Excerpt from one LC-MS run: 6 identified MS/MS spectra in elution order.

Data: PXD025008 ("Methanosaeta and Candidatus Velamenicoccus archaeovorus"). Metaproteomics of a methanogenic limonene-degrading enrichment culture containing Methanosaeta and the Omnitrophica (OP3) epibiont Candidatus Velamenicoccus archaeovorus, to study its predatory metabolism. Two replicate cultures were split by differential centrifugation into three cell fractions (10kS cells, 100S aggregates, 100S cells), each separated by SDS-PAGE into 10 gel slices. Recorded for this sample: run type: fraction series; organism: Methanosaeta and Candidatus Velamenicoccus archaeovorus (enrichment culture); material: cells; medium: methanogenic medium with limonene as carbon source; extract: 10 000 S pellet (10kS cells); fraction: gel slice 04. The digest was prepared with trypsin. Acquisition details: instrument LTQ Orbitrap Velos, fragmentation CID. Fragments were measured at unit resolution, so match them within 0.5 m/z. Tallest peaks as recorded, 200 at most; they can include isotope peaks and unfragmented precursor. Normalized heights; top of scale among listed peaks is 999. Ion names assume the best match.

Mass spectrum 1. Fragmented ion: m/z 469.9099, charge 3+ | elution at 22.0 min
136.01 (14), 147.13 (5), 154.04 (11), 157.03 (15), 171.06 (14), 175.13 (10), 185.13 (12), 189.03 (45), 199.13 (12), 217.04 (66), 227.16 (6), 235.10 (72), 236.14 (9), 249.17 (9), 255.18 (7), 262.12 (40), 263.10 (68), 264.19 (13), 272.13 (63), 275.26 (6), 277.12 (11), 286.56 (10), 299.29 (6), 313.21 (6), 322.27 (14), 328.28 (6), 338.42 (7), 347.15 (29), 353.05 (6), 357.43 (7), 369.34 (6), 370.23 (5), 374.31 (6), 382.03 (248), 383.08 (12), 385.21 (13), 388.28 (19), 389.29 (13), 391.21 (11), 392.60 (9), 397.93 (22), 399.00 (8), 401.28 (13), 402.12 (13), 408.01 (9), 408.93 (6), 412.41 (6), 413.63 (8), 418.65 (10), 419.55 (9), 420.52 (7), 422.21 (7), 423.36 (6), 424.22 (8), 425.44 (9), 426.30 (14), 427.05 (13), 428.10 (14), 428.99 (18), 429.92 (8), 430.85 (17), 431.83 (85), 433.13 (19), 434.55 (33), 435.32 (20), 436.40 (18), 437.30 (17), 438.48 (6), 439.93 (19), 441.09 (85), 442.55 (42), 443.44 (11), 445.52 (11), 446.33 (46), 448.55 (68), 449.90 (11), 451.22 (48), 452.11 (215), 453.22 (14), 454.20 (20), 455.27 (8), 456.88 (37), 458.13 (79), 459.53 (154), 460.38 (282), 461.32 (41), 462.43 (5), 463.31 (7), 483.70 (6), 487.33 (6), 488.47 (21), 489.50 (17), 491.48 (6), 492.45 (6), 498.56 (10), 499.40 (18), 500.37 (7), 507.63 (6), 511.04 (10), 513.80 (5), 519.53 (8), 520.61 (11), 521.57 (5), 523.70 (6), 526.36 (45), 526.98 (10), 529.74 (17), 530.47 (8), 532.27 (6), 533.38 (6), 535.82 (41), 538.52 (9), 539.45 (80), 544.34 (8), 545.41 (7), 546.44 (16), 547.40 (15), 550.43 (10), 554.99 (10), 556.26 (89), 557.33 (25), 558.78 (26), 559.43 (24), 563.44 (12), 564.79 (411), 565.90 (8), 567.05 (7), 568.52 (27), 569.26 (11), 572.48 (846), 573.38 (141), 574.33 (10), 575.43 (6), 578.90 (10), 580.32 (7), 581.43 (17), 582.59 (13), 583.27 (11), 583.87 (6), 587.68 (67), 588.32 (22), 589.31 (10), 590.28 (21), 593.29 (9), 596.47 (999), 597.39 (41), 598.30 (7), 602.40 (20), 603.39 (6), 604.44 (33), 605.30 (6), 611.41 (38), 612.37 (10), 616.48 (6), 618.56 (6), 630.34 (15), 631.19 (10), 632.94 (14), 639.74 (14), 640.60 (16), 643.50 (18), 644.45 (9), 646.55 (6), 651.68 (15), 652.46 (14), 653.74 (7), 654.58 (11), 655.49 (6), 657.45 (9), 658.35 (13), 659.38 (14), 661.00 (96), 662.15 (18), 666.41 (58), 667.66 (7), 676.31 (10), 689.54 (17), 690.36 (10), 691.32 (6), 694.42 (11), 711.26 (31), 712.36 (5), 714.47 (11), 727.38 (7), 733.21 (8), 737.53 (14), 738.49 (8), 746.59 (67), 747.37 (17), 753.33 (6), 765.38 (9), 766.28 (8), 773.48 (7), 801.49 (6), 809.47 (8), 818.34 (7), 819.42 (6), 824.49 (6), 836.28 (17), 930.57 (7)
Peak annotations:
* 459.53 = y4
* 572.48 = y5
* 539.45 = y10 2+
* 596.47 = y11 2+
* 661.00 = y12 2+
* 441.09 = y12 3+
* 217.04 = b2
* 460.38 = b4-H2O
* 590.28 = b5-NH3
* 461.32 = b4-H2O isotope
* 573.38 = y5 isotope
Hits:
  SENM[+15.9949]ESAALALKK, 0.99

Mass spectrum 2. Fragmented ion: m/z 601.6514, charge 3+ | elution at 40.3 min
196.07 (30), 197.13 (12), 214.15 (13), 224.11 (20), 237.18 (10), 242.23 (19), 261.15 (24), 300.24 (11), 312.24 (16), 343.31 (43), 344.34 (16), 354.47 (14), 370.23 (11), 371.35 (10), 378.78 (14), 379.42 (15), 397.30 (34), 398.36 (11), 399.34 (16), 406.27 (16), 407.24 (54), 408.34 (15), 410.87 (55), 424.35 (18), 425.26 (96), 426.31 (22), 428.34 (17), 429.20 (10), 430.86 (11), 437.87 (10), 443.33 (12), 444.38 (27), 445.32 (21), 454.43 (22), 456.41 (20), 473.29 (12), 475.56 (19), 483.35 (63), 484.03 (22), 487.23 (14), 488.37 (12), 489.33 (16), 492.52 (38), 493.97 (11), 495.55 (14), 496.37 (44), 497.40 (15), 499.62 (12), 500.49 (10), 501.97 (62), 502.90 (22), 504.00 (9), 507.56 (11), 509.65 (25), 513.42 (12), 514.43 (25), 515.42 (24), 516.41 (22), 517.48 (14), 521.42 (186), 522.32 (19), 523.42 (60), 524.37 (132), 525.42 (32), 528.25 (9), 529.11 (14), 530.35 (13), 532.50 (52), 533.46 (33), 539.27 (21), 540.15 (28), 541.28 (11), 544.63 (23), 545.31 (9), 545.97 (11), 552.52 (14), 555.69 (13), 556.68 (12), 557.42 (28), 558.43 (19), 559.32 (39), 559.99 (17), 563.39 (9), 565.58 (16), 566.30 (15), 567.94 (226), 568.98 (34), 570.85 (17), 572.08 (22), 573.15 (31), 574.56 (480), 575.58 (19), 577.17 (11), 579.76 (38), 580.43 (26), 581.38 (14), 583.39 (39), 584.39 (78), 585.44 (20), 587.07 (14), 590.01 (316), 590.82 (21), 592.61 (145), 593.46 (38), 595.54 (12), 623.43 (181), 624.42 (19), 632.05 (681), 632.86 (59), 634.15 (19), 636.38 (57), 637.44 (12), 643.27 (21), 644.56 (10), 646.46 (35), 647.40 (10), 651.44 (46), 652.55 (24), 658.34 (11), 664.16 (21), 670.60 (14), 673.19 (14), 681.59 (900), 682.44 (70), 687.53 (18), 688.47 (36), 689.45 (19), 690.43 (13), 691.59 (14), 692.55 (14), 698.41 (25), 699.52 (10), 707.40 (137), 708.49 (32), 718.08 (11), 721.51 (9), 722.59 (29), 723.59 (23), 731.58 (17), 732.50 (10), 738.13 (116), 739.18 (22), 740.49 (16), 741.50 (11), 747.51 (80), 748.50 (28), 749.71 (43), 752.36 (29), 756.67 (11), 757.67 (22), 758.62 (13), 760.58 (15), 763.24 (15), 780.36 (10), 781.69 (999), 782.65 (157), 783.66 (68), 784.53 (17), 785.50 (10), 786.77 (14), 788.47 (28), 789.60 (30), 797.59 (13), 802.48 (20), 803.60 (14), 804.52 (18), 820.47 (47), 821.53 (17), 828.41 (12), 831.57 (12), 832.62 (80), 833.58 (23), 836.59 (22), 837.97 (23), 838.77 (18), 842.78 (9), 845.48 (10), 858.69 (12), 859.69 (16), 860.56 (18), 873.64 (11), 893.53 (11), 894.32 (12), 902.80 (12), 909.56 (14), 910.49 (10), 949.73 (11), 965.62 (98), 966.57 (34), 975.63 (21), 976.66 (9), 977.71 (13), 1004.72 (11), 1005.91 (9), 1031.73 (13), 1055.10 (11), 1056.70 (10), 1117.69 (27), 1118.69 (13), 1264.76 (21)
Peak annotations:
* 521.42 = y4
* 636.38 = y5
* 707.40 = y6
* 820.47 = y7
* 532.50 = y9 2+
* 567.94 = y10 2+
* 632.05 = y11 2+
* 681.59 = y12 2+
* 738.13 = y13 2+
* 781.69 = y14 2+
* 837.97 = y15 2+
* 425.26 = b4-NH3
* 524.37 = b5-NH3
* 651.44 = b6-H2O
* 965.62 = b9-H2O
* 426.31 = b4-NH3 isotope
* 522.32 = y4 isotope
* 525.42 = b5-NH3 isotope
* 637.44 = y5 isotope
* 652.55 = b6-H2O isotope
* 708.49 = y6 isotope
* 821.53 = y7 isotope
* 966.57 = b9-H2O isotope
Hits:
  QISLVQANEIADAM[+15.9949]KR, 0.99

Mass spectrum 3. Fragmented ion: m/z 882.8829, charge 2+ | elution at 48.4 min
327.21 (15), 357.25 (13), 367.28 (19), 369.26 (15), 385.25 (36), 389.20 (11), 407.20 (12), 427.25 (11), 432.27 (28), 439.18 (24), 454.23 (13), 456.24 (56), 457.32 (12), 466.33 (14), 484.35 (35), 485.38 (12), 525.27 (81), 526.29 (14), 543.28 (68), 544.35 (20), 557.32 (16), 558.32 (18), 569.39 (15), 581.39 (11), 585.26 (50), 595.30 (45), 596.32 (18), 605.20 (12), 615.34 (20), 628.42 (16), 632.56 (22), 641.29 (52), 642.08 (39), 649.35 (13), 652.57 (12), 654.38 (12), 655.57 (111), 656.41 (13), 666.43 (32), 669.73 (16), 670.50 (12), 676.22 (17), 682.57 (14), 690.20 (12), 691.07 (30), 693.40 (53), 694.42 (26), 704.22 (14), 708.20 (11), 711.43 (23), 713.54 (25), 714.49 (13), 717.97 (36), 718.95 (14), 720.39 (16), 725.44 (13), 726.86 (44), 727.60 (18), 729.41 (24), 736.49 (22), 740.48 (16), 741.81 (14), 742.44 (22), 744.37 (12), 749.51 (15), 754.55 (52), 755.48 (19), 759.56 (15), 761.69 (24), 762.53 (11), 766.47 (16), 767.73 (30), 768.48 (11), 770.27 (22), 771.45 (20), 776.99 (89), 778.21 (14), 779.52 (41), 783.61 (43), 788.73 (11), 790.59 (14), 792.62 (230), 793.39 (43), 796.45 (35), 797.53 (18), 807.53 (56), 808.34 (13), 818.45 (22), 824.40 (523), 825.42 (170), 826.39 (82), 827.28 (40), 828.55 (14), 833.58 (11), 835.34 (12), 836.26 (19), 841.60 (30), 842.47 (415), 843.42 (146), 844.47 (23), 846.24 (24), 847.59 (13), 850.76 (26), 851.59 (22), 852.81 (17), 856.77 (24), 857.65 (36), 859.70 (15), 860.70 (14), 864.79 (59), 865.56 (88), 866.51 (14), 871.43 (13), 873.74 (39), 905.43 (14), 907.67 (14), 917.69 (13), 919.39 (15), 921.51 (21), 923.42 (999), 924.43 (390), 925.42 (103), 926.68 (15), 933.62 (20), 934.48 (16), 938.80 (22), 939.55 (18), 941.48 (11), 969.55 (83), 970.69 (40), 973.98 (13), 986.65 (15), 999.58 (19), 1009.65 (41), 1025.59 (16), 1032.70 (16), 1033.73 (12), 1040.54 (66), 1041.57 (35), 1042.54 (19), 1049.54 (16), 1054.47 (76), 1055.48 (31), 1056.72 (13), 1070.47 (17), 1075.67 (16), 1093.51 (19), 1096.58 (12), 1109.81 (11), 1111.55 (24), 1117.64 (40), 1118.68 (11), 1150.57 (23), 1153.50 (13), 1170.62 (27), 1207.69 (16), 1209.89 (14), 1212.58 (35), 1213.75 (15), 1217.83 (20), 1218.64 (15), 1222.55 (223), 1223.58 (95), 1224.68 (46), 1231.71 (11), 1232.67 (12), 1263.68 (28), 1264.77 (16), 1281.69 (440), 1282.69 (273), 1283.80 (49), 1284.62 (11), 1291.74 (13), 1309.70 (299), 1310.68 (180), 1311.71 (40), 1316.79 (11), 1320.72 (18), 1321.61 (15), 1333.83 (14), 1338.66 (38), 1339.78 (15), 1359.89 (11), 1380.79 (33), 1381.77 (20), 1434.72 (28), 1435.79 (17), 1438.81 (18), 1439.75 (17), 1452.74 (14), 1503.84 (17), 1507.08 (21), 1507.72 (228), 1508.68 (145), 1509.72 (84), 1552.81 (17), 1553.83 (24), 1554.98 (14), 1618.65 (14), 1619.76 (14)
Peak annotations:
* 729.41 = y8
* 826.39 = y9
* 923.42 = y10
* 1054.47 = y11
* 1222.55 = y13
* 1507.72 = y16
* 818.45 = y17 2+
* 543.28 = b5
* 711.43 = b7
* 842.47 = b8
* 1150.57 = b12
* 1338.66 = b14
* 792.62 = b17 2+
* 525.27 = b5-H2O
* 693.40 = b7-H2O
* 824.40 = b8-H2O
* 921.51 = b9-H2O
* 1434.72 = b16-H2O
* 544.35 = b5 isotope
* 827.28 = y9 isotope
* 843.42 = b8 isotope
* 924.43 = y10 isotope
* 1055.48 = y11 isotope
* 1223.58 = y13 isotope
* 1339.78 = b14 isotope
* 1435.79 = b16-H2O isotope
* 1508.68 = y16 isotope
Hits:
  EKPGMPAMPPGGGMGGMY, 0.95

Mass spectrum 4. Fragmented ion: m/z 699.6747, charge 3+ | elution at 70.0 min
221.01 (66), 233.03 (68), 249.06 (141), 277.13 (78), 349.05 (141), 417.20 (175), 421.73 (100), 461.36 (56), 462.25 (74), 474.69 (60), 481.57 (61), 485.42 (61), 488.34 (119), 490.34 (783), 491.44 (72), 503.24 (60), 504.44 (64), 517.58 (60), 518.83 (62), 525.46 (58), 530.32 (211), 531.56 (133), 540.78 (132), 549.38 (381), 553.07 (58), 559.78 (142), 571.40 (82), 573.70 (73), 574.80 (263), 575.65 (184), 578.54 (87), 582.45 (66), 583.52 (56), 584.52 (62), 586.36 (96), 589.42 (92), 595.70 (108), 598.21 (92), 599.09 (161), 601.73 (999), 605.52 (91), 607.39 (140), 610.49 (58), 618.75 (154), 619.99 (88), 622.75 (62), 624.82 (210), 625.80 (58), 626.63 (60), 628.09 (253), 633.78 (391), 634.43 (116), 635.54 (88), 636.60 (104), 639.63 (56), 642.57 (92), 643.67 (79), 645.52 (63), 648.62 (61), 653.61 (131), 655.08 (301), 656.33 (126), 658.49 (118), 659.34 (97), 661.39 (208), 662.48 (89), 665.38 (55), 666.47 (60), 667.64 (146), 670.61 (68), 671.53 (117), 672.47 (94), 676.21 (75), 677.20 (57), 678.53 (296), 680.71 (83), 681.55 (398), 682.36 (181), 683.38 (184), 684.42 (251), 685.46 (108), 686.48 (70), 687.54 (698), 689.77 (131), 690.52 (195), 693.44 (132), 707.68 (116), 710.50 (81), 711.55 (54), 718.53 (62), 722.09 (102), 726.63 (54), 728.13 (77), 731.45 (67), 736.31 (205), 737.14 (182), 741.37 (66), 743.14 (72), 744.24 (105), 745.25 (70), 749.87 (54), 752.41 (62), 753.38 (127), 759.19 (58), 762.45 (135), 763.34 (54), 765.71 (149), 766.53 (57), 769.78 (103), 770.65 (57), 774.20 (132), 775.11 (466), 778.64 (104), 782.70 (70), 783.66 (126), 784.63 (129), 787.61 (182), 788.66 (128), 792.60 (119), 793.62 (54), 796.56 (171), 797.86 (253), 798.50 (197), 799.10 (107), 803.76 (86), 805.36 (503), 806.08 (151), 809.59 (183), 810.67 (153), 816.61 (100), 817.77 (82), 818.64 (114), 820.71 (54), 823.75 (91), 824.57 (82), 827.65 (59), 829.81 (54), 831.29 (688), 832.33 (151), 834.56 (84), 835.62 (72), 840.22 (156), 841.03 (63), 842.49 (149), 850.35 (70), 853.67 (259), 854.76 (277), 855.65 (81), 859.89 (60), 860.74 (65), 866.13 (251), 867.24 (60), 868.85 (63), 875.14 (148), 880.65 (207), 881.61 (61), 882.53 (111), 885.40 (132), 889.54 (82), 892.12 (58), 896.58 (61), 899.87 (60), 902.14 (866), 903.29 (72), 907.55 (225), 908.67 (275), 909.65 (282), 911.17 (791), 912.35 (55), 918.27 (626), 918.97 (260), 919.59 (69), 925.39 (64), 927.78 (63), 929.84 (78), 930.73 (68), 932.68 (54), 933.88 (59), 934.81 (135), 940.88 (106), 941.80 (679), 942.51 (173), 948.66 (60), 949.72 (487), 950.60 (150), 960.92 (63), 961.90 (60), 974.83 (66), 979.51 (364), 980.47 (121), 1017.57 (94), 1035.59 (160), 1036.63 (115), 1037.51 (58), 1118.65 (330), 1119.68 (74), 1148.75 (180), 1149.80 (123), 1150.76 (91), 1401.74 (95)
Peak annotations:
* 349.05 = y3
* 462.25 = y4
* 549.38 = y5
* 882.53 = y7
* 979.51 = y8
* 490.34 = y8 2+
* 540.78 = y9 2+
* 598.21 = y10 2+
* 633.78 = y11 2+
* 707.68 = y12 2+
* 805.36 = y14 2+
* 911.17 = y16 2+
* 277.13 = b2
* 488.34 = b4
* 684.42 = b6
* 831.29 = b7
* 1017.57 = b9
* 1118.65 = b10
* 559.78 = b10 2+
* 1401.74 = b12
* 775.11 = b13 2+
* 818.64 = b14 2+
* 875.14 = b15 2+
* 918.27 = b16 2+
* 685.46 = b6 isotope
* 832.33 = b7 isotope
* 980.47 = y8 isotope
* 1119.68 = b10 isotope
Hits:
  YLPNPVM[+15.9949]ADTPWFSLSSR, 0.99

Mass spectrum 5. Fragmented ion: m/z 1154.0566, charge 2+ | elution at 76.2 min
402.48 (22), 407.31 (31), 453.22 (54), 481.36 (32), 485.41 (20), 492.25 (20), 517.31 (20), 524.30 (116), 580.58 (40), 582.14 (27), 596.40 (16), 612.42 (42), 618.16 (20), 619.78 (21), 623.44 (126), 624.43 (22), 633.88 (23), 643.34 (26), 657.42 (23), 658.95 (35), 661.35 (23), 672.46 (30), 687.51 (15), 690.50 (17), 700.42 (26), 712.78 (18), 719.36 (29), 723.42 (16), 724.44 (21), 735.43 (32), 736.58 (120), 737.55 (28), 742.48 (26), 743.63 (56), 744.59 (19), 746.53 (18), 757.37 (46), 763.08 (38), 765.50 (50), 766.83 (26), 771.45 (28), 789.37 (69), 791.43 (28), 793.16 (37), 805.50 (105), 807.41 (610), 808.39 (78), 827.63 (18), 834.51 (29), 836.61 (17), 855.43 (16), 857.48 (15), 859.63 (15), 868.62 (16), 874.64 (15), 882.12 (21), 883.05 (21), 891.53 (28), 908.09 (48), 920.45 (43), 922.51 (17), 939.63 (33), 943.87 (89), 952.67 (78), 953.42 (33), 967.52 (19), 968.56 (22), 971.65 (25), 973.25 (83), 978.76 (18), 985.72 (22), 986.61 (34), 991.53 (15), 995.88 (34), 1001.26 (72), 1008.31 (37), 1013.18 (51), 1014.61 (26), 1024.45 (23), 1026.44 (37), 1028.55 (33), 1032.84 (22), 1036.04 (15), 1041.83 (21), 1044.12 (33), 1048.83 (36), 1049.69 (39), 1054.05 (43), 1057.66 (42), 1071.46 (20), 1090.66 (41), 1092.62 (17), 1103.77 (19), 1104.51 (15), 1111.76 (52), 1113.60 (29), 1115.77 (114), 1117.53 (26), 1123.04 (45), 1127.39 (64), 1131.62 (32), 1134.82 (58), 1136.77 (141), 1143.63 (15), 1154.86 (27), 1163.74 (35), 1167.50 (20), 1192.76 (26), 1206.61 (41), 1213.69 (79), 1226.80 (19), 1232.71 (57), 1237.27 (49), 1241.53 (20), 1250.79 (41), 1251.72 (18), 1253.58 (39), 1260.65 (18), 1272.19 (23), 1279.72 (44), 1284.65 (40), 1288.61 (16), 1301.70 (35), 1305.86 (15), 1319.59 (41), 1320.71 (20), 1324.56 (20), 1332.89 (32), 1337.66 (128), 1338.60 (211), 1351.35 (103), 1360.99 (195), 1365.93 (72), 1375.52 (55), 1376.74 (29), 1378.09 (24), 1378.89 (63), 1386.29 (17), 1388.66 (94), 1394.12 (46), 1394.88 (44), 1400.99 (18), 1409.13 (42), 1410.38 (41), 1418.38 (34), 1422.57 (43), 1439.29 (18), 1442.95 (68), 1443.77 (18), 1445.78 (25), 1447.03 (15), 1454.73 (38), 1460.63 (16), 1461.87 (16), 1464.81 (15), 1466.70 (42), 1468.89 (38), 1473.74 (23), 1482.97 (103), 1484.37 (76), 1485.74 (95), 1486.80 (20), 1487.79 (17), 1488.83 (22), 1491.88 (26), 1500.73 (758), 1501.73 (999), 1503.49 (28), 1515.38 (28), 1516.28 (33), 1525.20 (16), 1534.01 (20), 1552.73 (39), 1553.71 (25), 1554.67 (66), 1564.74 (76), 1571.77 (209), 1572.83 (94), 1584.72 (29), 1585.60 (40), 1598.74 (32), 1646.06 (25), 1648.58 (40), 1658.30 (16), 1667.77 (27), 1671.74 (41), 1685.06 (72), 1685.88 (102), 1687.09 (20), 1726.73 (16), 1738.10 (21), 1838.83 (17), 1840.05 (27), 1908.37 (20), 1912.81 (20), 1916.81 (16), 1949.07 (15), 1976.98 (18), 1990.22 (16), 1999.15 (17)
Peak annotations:
* 807.41 = y7
* 920.45 = y8
* 1337.66 = y12
* 1571.77 = y14
* 453.22 = b4
* 524.30 = b5
* 623.44 = b6
* 736.58 = b7
* 1057.66 = b10
* 1500.73 = b14
* 789.37 = y7-H2O
* 1466.70 = y13-H2O
* 1667.77 = y15-NH3
* 719.36 = b7-NH3
* 805.50 = b8-H2O
* 952.67 = b9-H2O
* 624.43 = b6 isotope
* 737.55 = b7 isotope
* 808.39 = y7 isotope
* 1572.83 = y14 isotope
Hits:
  [-17.0265]-QLLDAVLSFSSDQLPEDM[+15.9949]ATK, 0.99

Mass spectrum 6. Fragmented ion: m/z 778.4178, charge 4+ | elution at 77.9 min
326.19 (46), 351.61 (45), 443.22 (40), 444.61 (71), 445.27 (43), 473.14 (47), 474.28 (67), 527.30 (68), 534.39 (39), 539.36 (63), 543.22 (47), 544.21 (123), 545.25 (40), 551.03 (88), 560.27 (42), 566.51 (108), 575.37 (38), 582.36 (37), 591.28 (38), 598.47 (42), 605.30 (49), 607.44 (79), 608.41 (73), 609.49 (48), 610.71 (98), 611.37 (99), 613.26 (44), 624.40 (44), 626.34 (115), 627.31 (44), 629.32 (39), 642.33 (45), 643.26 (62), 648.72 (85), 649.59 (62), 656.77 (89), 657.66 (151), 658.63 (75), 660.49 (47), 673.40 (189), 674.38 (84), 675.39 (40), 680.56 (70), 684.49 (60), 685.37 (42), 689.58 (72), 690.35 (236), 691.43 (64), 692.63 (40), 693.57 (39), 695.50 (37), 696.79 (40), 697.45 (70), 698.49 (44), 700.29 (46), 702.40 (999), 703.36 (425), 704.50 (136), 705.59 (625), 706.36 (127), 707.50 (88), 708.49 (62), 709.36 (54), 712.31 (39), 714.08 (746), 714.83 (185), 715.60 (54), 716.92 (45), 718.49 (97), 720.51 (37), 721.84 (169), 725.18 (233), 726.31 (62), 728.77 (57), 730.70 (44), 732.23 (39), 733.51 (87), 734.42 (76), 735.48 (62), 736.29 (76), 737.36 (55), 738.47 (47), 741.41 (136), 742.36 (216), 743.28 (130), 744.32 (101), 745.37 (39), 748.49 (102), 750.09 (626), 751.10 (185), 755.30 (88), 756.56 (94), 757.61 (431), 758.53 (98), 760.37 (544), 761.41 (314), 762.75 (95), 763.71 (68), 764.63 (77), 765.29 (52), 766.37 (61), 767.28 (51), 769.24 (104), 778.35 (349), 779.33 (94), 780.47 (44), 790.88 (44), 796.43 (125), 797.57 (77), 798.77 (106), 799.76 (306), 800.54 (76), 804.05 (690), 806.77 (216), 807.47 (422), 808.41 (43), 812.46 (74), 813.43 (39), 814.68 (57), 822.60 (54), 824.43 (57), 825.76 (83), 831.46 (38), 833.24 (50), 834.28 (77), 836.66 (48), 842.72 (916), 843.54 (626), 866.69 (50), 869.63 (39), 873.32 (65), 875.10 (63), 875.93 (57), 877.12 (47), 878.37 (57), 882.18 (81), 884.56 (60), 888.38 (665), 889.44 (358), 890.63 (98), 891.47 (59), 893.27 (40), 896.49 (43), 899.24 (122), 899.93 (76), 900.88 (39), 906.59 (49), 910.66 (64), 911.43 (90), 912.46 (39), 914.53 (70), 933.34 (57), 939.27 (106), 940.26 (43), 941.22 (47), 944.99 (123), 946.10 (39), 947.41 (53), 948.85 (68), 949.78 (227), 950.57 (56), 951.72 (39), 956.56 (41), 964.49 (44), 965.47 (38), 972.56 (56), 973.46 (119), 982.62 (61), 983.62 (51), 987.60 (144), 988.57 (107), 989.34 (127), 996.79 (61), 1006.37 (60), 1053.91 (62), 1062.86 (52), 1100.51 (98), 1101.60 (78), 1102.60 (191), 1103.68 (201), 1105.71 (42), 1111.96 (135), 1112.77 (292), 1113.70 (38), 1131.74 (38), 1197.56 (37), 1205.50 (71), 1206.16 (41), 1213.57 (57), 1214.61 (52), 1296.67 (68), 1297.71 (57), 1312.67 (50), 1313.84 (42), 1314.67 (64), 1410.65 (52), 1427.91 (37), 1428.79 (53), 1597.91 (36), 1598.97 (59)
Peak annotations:
* 605.30 = y5
* 702.40 = y6
* 888.38 = y7
* 1102.60 = y9
* 1312.67 = y11
* 714.08 = y12 2+
* 757.61 = y13 2+
* 806.77 = y14 2+
* 842.72 = y15 2+
* 899.24 = y16 2+
* 949.78 = y17 2+
* 560.27 = b5
* 673.40 = b6
* 1100.51 = b10
* 1314.67 = b12
* 1427.91 = b13
* 750.09 = b14 2+
* 1597.91 = b15
* 799.76 = b15 2+
* 987.60 = y8 or b9
* 674.38 = b6 isotope
* 703.36 = y6 isotope
* 889.44 = y7 isotope
* 1101.60 = b10 isotope
* 1313.84 = y11 isotope
Hits:
  FMPLALAENLLTIAVSNPLDVWPTEDIK, 0.99